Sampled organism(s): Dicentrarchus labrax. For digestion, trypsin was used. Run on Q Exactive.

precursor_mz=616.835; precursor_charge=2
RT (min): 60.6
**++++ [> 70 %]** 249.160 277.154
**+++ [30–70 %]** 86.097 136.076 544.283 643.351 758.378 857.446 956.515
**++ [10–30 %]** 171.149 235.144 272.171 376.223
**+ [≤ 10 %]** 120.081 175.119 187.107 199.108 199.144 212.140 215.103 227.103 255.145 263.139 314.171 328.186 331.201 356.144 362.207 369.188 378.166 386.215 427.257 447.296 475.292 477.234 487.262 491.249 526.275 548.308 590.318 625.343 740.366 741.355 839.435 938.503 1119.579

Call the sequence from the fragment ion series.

The precursor m/z of 616.835 at charge 2+ translates to a neutral mass of 1231.655 Da.

y ions in order from the C-terminus, measured from water plus a proton (19.018):
y1 175.119: +156.101 = R
y2 272.171: +97.052 = P
y3 386.215: +114.044 = N
y4 487.262: +101.047 = T
y5 544.283: +57.021 = G
y6 643.351: +99.068 = V
y7 758.378: +115.027 = D
y8 857.446: +99.068 = V
y9 956.515: +99.069 = V
y10 1119.579: +163.064 = Y
The last y ion falls 113.08 short of MH+, which corresponds to L/I

Series: b; read from: N-terminus; start: a proton (1.007):
b2 277.154: +276.147 = a gap, perhaps L/I + Y
b3 376.223: +99.069 = V
b4 475.292: +99.069 = V
b5 590.318: +115.026 = D

The sequence assigned to this spectrum is IYVVDVGTNPR, and its computed mass is 1231.656 Da. Telling L from I takes more than these masses.

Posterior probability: 0.99
Explained peaks: 86.097 (L/I immonium); 136.076 (Y immonium); 171.149 (internal VV-CO); 175.119 (y1); 187.107 (internal VD-CO); 199.144 (internal VV); 215.103 (internal VD); 235.144 (internal YV-CO); 249.160 (a2); 255.145 (y2-NH3); 263.139 (internal YV); 272.171 (y2); 277.154 (b2); 314.171 (internal VVD); 362.207 (internal YVV); 369.188 (y3-NH3); 376.223 (b3); 386.215 (y3); 447.296 (a4); 475.292 (b4); 477.234 (internal YVVD); 487.262 (y4); 526.275 (y5-H2O); 544.283 (y5); 590.318 (b5); 625.343 (y6-H2O); 643.351 (y6); 740.366 (y7-H2O); 741.355 (y7-NH3); 758.378 (y7); 839.435 (y8-H2O); 857.446 (y8); 938.503 (y9-H2O); 956.515 (y9); 1119.579 (y10)